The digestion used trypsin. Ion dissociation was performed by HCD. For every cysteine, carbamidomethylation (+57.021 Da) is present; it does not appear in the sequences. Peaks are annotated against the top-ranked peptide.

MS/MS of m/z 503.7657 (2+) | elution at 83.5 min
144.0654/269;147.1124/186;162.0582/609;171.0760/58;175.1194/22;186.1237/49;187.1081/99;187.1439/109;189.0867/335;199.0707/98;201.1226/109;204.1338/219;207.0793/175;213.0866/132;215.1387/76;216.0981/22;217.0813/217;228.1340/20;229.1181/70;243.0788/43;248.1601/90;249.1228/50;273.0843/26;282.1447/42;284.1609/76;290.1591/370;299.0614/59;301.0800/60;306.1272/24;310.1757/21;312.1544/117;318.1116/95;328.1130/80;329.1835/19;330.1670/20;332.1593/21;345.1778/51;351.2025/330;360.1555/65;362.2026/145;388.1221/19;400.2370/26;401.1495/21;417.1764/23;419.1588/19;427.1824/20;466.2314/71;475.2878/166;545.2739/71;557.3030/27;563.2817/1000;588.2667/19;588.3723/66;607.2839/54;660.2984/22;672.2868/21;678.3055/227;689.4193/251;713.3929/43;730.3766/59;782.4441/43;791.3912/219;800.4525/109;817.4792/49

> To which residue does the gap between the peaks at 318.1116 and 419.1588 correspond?
Measured gap 101.0472 versus residue mass 101.0477: a match to threonine (T).

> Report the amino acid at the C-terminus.
Lysine, symbol K.

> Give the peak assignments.
y1 +K: 147.1124
y2 +T: 248.1601
y3 +N: 362.2026
y4 +I: 475.2878
y5 +I: 588.3723
y6 +T: 689.4193
y7 +Q: 817.4792
b2 +(+42.01)-M(+15.99)Q: 318.1116
b3 +T: 419.1588
y3-NH3: 345.1778
y7-NH3: 800.4525
y7-H2O 2+: 400.2370
b3-H2O: 401.1495
a1: 162.0582
internal INT: 329.1835

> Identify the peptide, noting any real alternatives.
(+42.01)-M(+15.99)QTIINTK (firm)

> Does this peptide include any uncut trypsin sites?
It has none.